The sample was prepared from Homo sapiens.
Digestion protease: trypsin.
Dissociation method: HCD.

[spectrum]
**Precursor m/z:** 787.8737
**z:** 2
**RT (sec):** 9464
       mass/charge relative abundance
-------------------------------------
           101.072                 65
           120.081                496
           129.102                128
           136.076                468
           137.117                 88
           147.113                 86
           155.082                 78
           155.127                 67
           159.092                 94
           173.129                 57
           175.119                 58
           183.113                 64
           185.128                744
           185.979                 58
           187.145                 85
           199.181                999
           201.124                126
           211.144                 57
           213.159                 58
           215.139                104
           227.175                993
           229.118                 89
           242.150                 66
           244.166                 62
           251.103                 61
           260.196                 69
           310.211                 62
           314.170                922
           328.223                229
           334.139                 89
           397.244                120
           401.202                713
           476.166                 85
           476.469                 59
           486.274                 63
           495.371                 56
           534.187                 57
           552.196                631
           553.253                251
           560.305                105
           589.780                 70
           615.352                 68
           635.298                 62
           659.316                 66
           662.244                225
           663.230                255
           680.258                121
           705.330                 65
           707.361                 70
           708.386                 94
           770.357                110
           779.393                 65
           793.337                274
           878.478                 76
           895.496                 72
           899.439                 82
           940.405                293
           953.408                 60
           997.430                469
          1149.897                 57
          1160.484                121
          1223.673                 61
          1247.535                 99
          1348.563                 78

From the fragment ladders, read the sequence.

Precursor record: m/z 787.8737 | charge 2+ | neutral mass 1573.733 Da.

With water plus a proton (19.018) as the starting point, the y ladder from the C-terminus reads:
y1 175.119: +156.101 = R
y? 680.258: +505.139 = a gap, not read here
y? 793.337: +113.079 = L/I
y? 940.405: +147.068 = F
y? 997.430: +57.025 = G
y? 1160.484: +163.054 = Y
y? 1247.535: +87.051 = S
y? 1348.563: +101.028 = T
Subtract the last y ion from the whole peptide (MH+): 226.18 = tentatively L/I + L/I

Reading the b ions from the N-terminus, with a proton (1.007) as the start:
b2 227.175: +226.168 = tentatively L/I + L/I
b3 328.223: +101.048 = T
b? 895.496: +567.273 = a gap, not read here

Combined: <226.168>TSYGFL<505.139>R. These steps give only the mass of each gap. L stands for leucine or isoleucine, which have the same mass.

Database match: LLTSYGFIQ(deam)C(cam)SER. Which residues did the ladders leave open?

LL weighs 226.168, for the gap of 226.168.
Q(deam)C(cam)SE weighs 505.148, for the gap of 505.139.
Whole peptide: calculated 1573.745 Da, measured 1573.733.

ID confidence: strong, 90%
Assignments: 120.081 [immonium F]; 136.076 [immonium Y]; 175.119 [y1]; 199.181 [a2]; 227.175 [b2]; 310.211 [b3-H2O]; 328.223 [b3]; 397.244 [b4-H2O]; 534.187 [y4-NH3]; 560.305 [b5-H2O]; 662.244 [y5-H2O]; 663.230 [y5-NH3]; 680.258 [y5]; 793.337 [y6]; 895.496 [b8]; 940.405 [y7]; 997.430 [y8]; 1160.484 [y9]; 1247.535 [y10]; 1348.563 [y11]